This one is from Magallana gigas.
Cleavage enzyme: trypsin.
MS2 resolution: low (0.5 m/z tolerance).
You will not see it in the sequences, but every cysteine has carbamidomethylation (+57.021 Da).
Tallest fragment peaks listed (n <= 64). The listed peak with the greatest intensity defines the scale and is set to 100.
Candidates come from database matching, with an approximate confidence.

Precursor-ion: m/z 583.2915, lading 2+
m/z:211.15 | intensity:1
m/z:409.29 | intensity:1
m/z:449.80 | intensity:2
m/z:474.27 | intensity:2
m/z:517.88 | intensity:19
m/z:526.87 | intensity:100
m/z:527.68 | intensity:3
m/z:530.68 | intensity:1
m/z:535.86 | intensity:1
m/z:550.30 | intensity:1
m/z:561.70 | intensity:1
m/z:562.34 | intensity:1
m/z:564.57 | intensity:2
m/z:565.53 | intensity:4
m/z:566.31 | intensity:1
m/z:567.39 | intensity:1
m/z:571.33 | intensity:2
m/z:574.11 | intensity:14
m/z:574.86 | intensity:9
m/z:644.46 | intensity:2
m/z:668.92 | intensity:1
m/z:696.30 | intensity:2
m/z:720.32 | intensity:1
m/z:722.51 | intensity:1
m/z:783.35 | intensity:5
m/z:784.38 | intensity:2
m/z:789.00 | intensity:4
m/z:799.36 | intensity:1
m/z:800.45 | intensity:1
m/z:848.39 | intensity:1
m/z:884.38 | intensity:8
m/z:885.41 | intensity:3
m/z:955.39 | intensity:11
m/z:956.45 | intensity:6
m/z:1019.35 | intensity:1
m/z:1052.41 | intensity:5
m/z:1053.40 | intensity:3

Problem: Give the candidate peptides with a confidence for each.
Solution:
1. IPATSDATFDK [almost certain, 99%]

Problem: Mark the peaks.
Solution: y10++ = 526.87; y10-H2O++ = 517.88; prec-H2O++ = 574.11; y9 = 955.39; y8 = 884.38; y9 isotope = 956.45; y10 = 1052.41; y7 = 783.35; y8 isotope = 885.41; y10 isotope = 1053.40; y6 = 696.30; y7 isotope = 784.38

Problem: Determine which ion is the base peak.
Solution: The signal at m/z 526.87 corresponds to y10++, namely the last 10 residues (PATSDATFDK), charge 2+.